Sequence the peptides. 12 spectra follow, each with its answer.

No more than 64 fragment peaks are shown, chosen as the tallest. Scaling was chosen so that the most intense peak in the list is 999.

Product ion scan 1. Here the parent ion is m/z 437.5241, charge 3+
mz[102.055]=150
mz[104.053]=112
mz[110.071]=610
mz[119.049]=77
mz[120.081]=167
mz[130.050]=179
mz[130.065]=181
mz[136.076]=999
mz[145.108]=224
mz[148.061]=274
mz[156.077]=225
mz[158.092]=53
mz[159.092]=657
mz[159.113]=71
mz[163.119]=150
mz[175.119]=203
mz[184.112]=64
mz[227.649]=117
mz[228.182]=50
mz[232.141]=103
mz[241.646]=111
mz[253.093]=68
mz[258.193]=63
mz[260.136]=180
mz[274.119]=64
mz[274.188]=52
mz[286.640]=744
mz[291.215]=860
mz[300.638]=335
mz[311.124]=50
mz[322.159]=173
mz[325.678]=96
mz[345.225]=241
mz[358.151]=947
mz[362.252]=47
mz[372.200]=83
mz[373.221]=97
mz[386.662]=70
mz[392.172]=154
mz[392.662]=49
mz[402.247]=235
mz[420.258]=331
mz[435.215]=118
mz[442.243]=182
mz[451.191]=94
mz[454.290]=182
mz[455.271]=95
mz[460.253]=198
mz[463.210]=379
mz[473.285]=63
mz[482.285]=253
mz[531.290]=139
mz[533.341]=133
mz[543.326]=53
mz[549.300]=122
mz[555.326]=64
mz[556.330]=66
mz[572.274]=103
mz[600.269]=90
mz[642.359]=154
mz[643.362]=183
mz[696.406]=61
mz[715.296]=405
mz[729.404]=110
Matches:
1. [iTRAQ4plex]-SC[Carbamidomethyl]AHDWVYE (prob. 99%)
Peak assignments:
immonium E: 102.055
immonium H: 110.071
y1-18: 130.050
immonium Y: 136.076
tag ion: 145.108
y1: 148.061
immonium W: 159.092
b1: 232.141
HD internal: 253.093
b4^2: 300.638
y2: 311.124
b5^2: 358.151
b2: 392.172
a3: 435.215
b6^2: 451.191
b3: 463.210
a4: 572.274
b4: 600.269
b5: 715.296

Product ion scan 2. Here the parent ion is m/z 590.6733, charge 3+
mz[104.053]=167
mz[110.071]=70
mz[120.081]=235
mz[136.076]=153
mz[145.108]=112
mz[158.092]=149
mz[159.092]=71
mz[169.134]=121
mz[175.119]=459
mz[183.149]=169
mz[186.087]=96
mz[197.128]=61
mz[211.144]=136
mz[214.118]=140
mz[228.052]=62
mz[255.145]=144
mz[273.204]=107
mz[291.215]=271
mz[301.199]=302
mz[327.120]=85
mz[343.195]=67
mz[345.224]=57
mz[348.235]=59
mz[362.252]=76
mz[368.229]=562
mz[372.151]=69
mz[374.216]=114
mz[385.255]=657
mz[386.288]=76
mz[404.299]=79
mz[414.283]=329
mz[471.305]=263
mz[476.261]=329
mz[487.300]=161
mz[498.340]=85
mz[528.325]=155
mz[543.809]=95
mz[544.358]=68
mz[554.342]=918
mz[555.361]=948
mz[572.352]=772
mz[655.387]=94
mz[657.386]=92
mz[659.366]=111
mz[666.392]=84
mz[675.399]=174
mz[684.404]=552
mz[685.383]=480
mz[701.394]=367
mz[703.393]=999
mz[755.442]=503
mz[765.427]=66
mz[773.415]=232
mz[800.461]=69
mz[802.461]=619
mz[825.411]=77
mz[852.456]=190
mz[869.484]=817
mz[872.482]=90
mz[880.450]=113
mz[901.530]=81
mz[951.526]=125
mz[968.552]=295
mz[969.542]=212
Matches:
1. [iTRAQ4plex]-GVIGTMVVNAEGIPIR (prob. 99%)
Peak assignments:
immonium M: 104.053
tag ion: 145.108
y1-17: 158.092
y1: 175.119
IP-28 internal: 183.149
NA internal: 186.087
IP internal: 211.144
VN internal: 214.118
a2: 273.204
b2: 301.199
y3-17: 368.229
NAEG internal: 372.151
y3: 385.255
a3: 386.288
b3: 414.283
b4: 471.305
y4: 498.340
a5: 544.358
b5-18: 554.342
y5: 555.361
b5: 572.352
y6-18: 666.392
a6: 675.399
y6: 684.404
b6-18: 685.383
b6: 703.393
y7: 755.442
b7: 802.461
y8-17: 852.456
y8: 869.484
b8: 901.530
y9-17: 951.526
y9: 968.552

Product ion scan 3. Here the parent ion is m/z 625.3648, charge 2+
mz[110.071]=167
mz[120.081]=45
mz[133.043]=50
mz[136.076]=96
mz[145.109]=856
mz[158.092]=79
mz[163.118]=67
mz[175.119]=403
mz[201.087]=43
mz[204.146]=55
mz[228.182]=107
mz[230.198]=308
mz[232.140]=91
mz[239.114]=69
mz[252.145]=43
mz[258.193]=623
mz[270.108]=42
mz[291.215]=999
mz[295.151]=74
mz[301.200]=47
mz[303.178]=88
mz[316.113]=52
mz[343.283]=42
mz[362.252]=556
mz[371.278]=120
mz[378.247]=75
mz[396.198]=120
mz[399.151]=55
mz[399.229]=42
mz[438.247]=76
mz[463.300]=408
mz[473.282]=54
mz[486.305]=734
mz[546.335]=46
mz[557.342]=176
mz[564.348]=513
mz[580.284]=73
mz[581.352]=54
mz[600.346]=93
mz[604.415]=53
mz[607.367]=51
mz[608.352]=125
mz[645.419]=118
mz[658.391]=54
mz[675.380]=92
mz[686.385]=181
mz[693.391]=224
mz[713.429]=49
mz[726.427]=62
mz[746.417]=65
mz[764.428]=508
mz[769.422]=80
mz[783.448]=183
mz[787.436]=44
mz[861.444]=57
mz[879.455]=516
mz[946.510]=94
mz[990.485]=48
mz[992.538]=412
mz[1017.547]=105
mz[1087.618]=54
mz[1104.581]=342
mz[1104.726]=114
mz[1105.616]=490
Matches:
1. [iTRAQ4plex]-LIDAETTAK[iTRAQ4plex] (prob. 99%)
Peak assignments:
tag ion: 145.109
AE internal: 201.087
a1: 230.198
b1: 258.193
y1: 291.215
DAE internal: 316.113
a2: 343.283
y2: 362.252
b2: 371.278
y3: 463.300
b3: 486.305
y4-18: 546.335
b4: 557.342
y4: 564.348
a5: 658.391
y5-18: 675.380
b5: 686.385
y5: 693.391
y6-18: 746.417
y6: 764.428
b6-18: 769.422
b6: 787.436
y7-18: 861.444
y7: 879.455
y8: 992.538

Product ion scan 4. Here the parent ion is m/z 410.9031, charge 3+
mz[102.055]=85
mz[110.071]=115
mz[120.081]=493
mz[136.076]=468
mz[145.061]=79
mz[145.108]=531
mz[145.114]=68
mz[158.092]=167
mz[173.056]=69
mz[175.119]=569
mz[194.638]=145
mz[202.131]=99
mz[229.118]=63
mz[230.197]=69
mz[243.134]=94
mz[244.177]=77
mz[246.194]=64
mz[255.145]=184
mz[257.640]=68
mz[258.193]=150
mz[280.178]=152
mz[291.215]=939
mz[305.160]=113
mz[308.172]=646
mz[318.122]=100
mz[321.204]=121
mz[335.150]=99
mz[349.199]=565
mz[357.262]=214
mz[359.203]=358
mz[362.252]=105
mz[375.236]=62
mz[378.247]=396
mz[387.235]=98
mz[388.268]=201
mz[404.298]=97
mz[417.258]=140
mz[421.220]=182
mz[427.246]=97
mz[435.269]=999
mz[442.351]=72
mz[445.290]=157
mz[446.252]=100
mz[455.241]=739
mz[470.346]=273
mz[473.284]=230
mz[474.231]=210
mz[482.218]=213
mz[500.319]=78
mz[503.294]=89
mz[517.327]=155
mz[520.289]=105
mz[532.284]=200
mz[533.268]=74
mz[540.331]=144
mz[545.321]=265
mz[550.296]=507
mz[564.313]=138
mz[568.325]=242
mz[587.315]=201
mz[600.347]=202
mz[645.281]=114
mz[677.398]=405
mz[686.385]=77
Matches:
1. [iTRAQ4plex]-GFPVVLDSPR (prob. 99%)
Peak assignments:
immonium F: 120.081
tag ion: 145.108
y1-17: 158.092
y1: 175.119
b1: 202.131
y2-17: 255.145
a2: 321.204
b2: 349.199
y3: 359.203
b3: 446.252
y4: 474.231
a4: 517.327
b4: 545.321
y5: 587.315
y6: 686.385

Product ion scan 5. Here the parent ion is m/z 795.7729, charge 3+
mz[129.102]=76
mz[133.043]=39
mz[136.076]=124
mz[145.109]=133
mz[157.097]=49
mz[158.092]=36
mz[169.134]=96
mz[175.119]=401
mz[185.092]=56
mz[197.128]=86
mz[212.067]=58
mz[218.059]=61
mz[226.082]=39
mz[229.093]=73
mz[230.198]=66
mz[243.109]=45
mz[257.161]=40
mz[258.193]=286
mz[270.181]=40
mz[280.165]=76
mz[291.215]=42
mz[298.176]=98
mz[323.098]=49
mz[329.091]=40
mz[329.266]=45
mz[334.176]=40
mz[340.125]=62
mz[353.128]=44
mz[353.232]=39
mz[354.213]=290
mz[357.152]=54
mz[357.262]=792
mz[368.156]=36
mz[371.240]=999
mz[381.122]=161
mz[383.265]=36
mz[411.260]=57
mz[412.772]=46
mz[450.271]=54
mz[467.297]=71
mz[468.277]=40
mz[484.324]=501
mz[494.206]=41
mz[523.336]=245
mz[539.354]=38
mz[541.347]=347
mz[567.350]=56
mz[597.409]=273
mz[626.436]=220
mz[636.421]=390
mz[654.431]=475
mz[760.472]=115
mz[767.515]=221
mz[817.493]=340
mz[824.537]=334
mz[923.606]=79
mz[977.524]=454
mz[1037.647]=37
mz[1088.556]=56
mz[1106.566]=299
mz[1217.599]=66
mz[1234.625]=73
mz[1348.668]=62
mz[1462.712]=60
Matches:
1. [iTRAQ4plex]-IVPSIIGVNNQEC[Carbamidomethyl]GYILPVR (prob. 99%)
Peak assignments:
GV-28 internal: 129.102
immonium C(cam): 133.043
immonium Y: 136.076
tag ion: 145.109
GV internal: 157.097
y1-17: 158.092
VP-28 internal: 169.134
y1: 175.119
PS internal: 185.092
VP internal: 197.128
C[Carbamidomethyl]G internal: 218.059
NN internal: 229.093
a1: 230.198
NQ internal: 243.109
y2-17: 257.161
b1: 258.193
IGV internal: 270.181
PSI-18 internal: 280.165
PSI internal: 298.176
a2: 329.266
GYI internal: 334.176
y3-18: 353.232
y3-17: 354.213
NNQ internal: 357.152
b2: 357.262
y3: 371.240
C[Carbamidomethyl]GY internal: 381.122
IIGV internal: 383.265
PSII internal: 411.260
y4-17: 467.297
y4: 484.324
C[Carbamidomethyl]GYI internal: 494.206
b4-18: 523.336
b4: 541.347
PSIIGV internal: 567.350
y5: 597.409
a5: 626.436
b5-18: 636.421
b5: 654.431
y6: 760.472
b6: 767.515
y7: 817.493
b7: 824.537
b8: 923.606
y8: 977.524
b9: 1037.647
y9-18: 1088.556
y9: 1106.566
y10-17: 1217.599
y10: 1234.625
y11: 1348.668
y12: 1462.712

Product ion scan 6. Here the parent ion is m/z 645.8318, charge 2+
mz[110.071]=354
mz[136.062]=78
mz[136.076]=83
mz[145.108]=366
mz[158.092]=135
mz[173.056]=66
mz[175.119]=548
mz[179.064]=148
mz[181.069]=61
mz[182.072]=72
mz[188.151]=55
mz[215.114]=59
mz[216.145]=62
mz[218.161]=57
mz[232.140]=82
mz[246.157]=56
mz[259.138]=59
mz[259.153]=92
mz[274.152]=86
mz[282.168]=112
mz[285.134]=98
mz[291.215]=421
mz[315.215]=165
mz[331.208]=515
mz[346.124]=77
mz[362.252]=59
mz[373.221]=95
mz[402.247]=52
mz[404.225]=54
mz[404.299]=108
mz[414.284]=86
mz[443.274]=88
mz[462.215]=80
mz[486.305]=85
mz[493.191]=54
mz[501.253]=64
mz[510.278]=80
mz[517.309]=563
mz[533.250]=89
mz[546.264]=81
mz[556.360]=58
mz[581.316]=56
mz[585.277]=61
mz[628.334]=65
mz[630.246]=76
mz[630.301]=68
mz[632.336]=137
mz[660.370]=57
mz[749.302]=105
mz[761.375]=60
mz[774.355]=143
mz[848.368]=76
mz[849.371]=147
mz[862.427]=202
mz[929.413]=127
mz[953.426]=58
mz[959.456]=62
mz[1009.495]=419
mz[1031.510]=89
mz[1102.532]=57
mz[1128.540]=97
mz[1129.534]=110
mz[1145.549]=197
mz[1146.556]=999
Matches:
1. [iTRAQ4plex]-HFTEDIQTR (prob. 99%)
Peak assignments:
immonium H: 110.071
tag ion: 145.108
y1-17: 158.092
y1: 175.119
y2-17: 259.138
b1: 282.168
TED internal: 346.124
y3: 404.225
FTED internal: 493.191
y4: 517.309
y5: 632.336
y6: 761.375
b5: 774.355
y7: 862.427
y8: 1009.495

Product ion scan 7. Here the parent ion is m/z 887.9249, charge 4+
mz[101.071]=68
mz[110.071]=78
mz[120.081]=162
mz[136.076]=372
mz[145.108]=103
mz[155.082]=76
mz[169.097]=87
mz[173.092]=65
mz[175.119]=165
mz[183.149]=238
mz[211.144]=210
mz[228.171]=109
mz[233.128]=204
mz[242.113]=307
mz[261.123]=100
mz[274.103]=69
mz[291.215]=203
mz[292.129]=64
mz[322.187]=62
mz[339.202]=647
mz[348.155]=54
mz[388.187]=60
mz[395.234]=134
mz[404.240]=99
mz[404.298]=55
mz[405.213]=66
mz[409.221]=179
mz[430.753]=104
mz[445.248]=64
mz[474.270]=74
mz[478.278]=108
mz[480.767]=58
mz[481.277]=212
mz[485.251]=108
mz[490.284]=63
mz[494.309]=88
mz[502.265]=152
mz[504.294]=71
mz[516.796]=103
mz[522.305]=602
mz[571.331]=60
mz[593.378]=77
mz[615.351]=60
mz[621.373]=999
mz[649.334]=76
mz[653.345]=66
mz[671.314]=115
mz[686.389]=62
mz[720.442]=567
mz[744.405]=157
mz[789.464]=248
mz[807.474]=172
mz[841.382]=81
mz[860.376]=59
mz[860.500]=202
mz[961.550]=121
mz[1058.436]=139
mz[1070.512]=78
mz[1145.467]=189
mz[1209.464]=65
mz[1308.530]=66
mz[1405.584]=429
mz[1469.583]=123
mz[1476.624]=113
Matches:
1. [iTRAQ4plex]-YTIVVSATASDAAPLQYLAPYSGC[Carbamidomethyl]SM[Oxidation]GEYFR (prob. 90%)
Peak assignments:
immonium Q: 101.071
immonium F: 120.081
immonium Y: 136.076
tag ion: 145.108
AT-18 internal: 155.082
AP internal: 169.097
AT internal: 173.092
y1: 175.119
PL-28 internal: 183.149
PL internal: 211.144
PY-28 internal: 233.128
PY internal: 261.123
ASD internal: 274.103
QY internal: 292.129
y2: 322.187
PLQ internal: 339.202
PYS internal: 348.155
LQY internal: 405.213
b2: 409.221
YLAP internal: 445.248
y3: 485.251
a3: 494.309
PLQY internal: 502.265
b3-18: 504.294
b3: 522.305
a4: 593.378
PLQYL internal: 615.351
b4: 621.373
y5: 671.314
PLQYLA internal: 686.389
b5: 720.442
b6-18: 789.464
b6: 807.474
y7-64: 841.382
b7-18: 860.500
b8-18: 961.550
y9-64: 1058.436
y10-64: 1145.467
y10: 1209.464
y11-64: 1308.530
y12-64: 1405.584
y12: 1469.583
y13-64: 1476.624

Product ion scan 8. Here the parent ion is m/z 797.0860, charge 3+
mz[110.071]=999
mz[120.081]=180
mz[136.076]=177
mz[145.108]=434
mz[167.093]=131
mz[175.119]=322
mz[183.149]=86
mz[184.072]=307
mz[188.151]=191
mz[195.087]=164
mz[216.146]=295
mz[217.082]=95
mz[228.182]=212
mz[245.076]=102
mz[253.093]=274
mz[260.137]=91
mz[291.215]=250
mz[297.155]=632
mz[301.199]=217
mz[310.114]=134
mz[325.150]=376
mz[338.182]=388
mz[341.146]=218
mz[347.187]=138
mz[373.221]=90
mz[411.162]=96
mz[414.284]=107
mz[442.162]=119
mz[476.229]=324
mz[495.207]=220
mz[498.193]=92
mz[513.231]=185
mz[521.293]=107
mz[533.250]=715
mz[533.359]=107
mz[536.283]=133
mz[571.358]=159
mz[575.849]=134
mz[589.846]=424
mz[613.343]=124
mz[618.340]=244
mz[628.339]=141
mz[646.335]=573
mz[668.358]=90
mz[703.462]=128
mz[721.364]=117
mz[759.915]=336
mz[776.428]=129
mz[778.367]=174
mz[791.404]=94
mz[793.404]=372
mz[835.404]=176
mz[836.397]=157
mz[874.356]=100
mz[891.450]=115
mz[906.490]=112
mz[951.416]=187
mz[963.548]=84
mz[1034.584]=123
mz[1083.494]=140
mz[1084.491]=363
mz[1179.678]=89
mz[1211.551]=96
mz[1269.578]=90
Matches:
1. [iTRAQ4plex]-AMEGIFIK[iTRAQ4plex]PGADLSTGHDEL (prob. 90%)
Peak assignments:
immonium H: 110.071
immonium F: 120.081
tag ion: 145.108
a1: 188.151
b1: 216.146
GHD internal: 310.114
PGAD internal: 341.146
b2: 347.187
TGHD internal: 411.162
b3: 476.229
y4: 513.231
b4: 533.250
FIK[iTRAQ4plex] internal: 533.359
b8^2: 589.846
a5: 618.340
b5: 646.335
b12^2: 759.915
prec-17^3: 791.404
b6: 793.404
b7: 906.490
y12: 1211.551

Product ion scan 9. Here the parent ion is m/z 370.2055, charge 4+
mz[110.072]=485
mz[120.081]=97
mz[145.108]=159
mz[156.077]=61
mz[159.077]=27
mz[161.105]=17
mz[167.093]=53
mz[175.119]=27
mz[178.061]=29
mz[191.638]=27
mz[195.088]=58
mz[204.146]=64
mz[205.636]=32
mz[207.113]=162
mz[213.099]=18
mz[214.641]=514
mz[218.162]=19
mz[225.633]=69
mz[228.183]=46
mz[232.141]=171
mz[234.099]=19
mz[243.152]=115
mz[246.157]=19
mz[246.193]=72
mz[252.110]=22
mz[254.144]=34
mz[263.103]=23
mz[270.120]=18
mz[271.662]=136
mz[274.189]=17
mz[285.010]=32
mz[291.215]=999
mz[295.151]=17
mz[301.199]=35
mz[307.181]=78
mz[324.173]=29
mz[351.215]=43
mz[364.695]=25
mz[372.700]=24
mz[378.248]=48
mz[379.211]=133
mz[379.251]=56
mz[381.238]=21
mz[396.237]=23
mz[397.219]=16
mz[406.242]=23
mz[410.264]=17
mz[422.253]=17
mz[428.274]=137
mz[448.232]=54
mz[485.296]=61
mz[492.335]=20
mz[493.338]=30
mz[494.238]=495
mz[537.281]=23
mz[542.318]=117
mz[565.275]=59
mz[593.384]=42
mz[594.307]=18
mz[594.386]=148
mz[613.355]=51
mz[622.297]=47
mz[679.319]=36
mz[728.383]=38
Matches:
1. [iTRAQ4plex]-VHHEPQLSDK[iTRAQ4plex] (prob. 95%)
Peak assignments:
immonium H: 110.072
tag ion: 145.108
y1-17: 274.189
y1: 291.215
b4^2: 324.173
b5^2: 372.700
b2: 381.238
y2: 406.242
b9^2: 594.307

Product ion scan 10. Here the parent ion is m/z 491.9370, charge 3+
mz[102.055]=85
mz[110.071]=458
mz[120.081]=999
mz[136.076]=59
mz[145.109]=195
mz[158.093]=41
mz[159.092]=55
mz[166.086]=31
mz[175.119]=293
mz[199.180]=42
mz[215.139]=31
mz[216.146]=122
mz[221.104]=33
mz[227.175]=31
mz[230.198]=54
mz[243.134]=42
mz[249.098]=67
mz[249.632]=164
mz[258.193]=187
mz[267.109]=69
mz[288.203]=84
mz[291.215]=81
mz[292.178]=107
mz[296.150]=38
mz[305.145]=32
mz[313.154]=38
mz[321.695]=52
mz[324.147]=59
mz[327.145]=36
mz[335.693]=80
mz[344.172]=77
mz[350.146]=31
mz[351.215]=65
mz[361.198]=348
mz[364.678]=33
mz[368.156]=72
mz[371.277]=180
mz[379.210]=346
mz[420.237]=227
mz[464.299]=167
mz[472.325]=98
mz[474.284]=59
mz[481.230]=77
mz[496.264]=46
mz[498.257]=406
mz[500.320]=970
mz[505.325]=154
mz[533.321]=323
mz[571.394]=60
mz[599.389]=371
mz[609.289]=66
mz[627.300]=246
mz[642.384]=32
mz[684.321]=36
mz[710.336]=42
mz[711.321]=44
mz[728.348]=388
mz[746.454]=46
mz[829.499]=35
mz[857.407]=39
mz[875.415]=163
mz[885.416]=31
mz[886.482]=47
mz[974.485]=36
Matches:
1. [iTRAQ4plex]-LLEVFTEHWR (prob. 99%)
Peak assignments:
immonium E: 102.055
immonium H: 110.071
immonium F: 120.081
tag ion: 145.109
y1-17: 158.093
immonium W: 159.092
y1: 175.119
LE-28 internal: 215.139
a1: 230.198
LE internal: 243.134
EH-18 internal: 249.098
y3^2: 249.632
b1: 258.193
EH internal: 267.109
HW-28 internal: 296.150
y4-18^2: 305.145
HW internal: 324.147
y2-17: 344.172
TEH-18 internal: 350.146
y2: 361.198
y5^2: 364.678
TEH internal: 368.156
b2: 371.277
a3: 472.325
y3-17: 481.230
y3: 498.257
b3: 500.320
a4: 571.394
b4: 599.389
y4-18: 609.289
y4: 627.300
y5-18: 710.336
y5-17: 711.321
y5: 728.348
b5: 746.454
b6-18: 829.499
y6-18: 857.407
y6: 875.415
y7: 974.485

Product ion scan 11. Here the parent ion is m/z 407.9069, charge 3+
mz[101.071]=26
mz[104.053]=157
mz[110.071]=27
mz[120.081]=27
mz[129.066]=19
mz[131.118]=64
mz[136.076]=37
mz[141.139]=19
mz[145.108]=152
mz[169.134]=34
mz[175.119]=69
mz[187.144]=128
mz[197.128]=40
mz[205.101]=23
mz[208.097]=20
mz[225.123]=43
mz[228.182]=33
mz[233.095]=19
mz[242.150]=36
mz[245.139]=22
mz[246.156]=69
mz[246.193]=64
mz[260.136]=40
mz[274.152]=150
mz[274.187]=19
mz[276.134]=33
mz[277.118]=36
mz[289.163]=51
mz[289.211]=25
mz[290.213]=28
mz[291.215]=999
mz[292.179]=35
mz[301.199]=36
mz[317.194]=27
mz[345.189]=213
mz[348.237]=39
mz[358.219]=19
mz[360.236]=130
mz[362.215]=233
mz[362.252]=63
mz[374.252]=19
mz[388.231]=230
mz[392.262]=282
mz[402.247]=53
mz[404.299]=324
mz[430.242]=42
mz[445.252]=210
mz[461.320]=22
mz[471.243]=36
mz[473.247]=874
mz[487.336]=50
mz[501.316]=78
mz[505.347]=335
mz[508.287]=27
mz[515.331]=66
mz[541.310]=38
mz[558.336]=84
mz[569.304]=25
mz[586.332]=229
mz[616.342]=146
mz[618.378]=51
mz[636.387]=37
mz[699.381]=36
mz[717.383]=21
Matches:
1. [iTRAQ4plex]-EAQLMTLK[iTRAQ4plex] (prob. 99%)
Peak assignments:
immonium Q: 101.071
immonium M: 104.053
tag ion: 145.108
MT-28 internal: 205.101
MT internal: 233.095
QL internal: 242.150
a1: 246.156
b1: 274.152
y1-17: 274.187
y1: 291.215
a2: 317.194
b2: 345.189
y2: 404.299
a3: 445.252
b3: 473.247
y3-18: 487.336
y3: 505.347
a4: 558.336
b4-17: 569.304
b4: 586.332
y4-18: 618.378
y4: 636.387

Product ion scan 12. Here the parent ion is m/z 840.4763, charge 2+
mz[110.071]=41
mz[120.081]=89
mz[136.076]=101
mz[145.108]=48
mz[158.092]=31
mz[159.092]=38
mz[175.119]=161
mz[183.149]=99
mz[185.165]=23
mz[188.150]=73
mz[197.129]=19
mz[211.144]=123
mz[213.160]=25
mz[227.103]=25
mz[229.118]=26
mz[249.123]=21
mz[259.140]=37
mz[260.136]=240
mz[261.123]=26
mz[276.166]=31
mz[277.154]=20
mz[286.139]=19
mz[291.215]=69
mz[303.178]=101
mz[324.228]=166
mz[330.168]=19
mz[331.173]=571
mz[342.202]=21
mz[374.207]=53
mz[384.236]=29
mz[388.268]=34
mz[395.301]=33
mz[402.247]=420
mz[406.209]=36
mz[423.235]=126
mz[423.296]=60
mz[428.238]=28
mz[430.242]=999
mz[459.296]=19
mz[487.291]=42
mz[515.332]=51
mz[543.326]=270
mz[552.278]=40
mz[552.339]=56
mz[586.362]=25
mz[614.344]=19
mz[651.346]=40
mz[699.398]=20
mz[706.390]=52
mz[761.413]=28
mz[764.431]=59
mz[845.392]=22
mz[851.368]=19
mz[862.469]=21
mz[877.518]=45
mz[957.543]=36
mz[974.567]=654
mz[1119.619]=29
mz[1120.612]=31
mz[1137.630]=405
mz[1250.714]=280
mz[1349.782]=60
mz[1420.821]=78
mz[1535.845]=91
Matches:
1. [iTRAQ4plex]-DAVIYPILVEFTR (prob. 99%)
Peak assignments:
immonium F: 120.081
immonium Y: 136.076
tag ion: 145.108
y1-17: 158.092
y1: 175.119
PI-28 internal: 183.149
VI-28 internal: 185.165
PI internal: 211.144
VI internal: 213.160
VE internal: 229.118
FT internal: 249.123
y2-17: 259.140
b1: 260.136
YP internal: 261.123
y2: 276.166
IY internal: 277.154
a2: 303.178
PIL internal: 324.228
b2: 331.173
LVE internal: 342.202
y6-17^2: 374.207
a3: 402.247
y3-17: 406.209
y3: 423.235
PILV internal: 423.296
b3: 430.242
IYPI internal: 487.291
a4: 515.332
b4: 543.326
y4: 552.278
PILVE internal: 552.339
y5: 651.346
b5: 706.390
y6: 764.431
y7: 877.518
y8-17: 957.543
y8: 974.567
y9-18: 1119.619
y9-17: 1120.612
y9: 1137.630
y10: 1250.714
y11: 1349.782
y12: 1420.821

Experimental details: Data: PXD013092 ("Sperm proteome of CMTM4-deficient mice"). Material from Mus musculus was analysed. Sample details: material: sperm; itraq mix: Cmtm4 knockout and wild type. Proteolysis: trypsin. Acquisition instrument: Q Exactive.